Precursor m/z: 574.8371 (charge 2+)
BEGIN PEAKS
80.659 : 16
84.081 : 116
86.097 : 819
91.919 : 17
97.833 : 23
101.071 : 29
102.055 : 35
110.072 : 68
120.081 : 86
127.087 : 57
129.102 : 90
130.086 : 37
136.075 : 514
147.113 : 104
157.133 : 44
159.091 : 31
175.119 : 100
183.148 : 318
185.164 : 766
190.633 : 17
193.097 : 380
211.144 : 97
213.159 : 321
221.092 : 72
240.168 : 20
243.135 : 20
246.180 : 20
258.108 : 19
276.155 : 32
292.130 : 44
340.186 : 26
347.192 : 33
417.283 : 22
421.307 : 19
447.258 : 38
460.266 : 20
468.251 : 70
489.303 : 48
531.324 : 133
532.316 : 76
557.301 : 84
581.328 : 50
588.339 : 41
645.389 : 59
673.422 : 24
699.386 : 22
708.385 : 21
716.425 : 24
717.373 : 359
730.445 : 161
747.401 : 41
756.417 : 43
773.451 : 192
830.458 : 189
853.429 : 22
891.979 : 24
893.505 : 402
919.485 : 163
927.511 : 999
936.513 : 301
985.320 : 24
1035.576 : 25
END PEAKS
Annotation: [(147.113, "y1"), (246.180, "y2"), (417.283, "y3"), (532.316, "y4"), (645.389, "y5"), (716.425, "y6"), (773.451, "y7"), (936.513, "y8"), (1035.576, "y9"), (213.159, "b2"), (129.102, "y1-H2O"), (130.086, "y1-NH3"), (756.417, "y7-NH3"), (919.485, "y8-NH3"), (185.164, "a2"), (193.097, "int. YG-CO"), (221.092, "int. YG"), (292.130, "int. YGA"), (84.081, "immonium K-NH3"), (86.097, "immonium L/I"), (136.075, "immonium Y")]
Sequence: IVYGALDK[Carbamyl]VK
Conf.: 0.90
Mods: carbamylation on K8
Monoisotopic mass: 1147.6601 Da
Explained intensity: 52%
Backbone bonds with an ion: 9 of 9
Protein match: Small ribosomal subunit protein uS7 (rpsG, Q9HWD1)
Neutral mass: 1147.660 Da

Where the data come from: organism=Pseudomonas aeruginosa BWHPSA046. Proteolytic enzyme: trypsin. Measurements were performed with Q Exactive Plus as the instrument. Processing: isotope clusters collapsed and converted to charge 1; other peaks left as measured.